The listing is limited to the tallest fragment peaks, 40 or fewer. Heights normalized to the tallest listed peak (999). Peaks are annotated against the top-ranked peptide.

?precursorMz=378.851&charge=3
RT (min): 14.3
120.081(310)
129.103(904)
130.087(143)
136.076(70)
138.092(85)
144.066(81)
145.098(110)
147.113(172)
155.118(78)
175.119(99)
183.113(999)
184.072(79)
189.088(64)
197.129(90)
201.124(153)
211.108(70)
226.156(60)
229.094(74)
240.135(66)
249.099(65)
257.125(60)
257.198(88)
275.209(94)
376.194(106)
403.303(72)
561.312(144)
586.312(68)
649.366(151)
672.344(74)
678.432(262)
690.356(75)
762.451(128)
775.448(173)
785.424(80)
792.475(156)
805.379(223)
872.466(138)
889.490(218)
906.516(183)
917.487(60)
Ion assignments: y1 +R = 175.119, y3 +SN = 376.194, y5 +GK = 561.312, y6 +E = 690.356, y7 +D = 805.379, y6-H2O = 672.344, a2 = 189.088
Best candidate: DTIDEGKSNR
ID confidence: 90%
Elemental formula: C44H75N15O20; Explained intensity: 12%; Bonds covered: 5 of 9; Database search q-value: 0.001; Protein's organism: Homo sapiens; Measured neutral mass: 1133.531 Da; Stretches of unproven order: D1-I3, G6-K7, S8-N9

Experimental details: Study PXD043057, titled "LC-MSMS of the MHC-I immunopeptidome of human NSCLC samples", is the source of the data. Derived from Homo sapiens. Recorded for this sample: material: lung tumor tissue; clinical group: non-small cell lung carcinoma; extract: MHC class I immunoprecipitation (W6/32), eluted peptides. The peptides were analyzed without enzymatic digestion. Measurements were performed with orbitrap as the instrument.